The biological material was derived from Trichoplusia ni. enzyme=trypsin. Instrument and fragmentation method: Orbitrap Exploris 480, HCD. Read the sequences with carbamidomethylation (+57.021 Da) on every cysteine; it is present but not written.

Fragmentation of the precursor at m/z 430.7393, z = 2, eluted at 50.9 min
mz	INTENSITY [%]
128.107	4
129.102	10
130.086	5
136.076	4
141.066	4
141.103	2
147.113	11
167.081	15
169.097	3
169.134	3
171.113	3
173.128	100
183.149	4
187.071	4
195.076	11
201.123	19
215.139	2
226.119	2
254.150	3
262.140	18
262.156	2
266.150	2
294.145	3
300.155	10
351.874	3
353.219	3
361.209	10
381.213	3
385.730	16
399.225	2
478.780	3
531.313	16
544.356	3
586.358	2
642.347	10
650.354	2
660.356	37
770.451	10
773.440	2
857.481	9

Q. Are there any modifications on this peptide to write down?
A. The answer is no.

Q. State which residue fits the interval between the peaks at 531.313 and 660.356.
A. The gap comes to 129.043. The residue that fits is glutamate (E), residue mass 129.043.

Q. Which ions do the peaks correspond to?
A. [(147.11, "y1"), (262.14, "y2"), (361.21, "y3"), (531.31, "y5"), (660.36, "y6"), (773.44, "y7"), (201.12, "b2"), (129.10, "y1-18"), (130.09, "y1-17"), (642.35, "y6-18"), (173.13, "a2"), (171.11, "internal-GL"), (187.07, "internal-EG"), (300.16, "internal-LEG"), (399.23, "internal-EGLV")]

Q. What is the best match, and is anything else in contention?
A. SLEGLVDK (0.99)

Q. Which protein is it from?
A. M-AAA protease-interacting protein 1, mitochondrial (LOC113499158, A0A7E5W452), residues 117 to 124.

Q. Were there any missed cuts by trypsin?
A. There are none.

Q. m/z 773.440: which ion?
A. Ion y7 is the peak at m/z 773.440: the last 7 residues (LEGLVDK), charge 1+.

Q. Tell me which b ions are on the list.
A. b2.